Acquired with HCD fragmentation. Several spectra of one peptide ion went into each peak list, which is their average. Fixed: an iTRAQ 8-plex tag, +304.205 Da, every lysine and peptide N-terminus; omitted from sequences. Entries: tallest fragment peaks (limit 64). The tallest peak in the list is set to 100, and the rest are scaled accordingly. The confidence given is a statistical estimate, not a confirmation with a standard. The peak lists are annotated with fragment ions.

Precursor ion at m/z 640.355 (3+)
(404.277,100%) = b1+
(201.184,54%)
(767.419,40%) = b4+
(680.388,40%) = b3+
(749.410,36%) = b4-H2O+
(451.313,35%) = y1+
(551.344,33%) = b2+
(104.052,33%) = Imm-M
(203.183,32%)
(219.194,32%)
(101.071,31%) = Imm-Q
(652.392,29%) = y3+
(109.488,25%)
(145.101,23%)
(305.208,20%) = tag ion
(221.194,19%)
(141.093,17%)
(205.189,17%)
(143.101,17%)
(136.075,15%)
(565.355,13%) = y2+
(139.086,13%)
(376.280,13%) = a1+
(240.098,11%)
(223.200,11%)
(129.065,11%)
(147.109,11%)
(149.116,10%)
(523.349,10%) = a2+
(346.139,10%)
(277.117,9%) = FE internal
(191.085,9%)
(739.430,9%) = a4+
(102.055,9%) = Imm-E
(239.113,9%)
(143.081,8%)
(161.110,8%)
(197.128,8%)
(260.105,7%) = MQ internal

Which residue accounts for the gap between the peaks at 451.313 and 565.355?
The peaks are 114.042 apart, matching asparagine (N) with residue mass 114.043.

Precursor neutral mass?
Using (m/z − 1.00728) × 3, the mass is 1918.043 Da.

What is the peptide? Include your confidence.
1) VFESMQQLSNK (99%)

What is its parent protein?
RGG repeats nuclear RNA binding protein A (RGGA, O23523), residues 256 to 266 (shared; other genes: 1).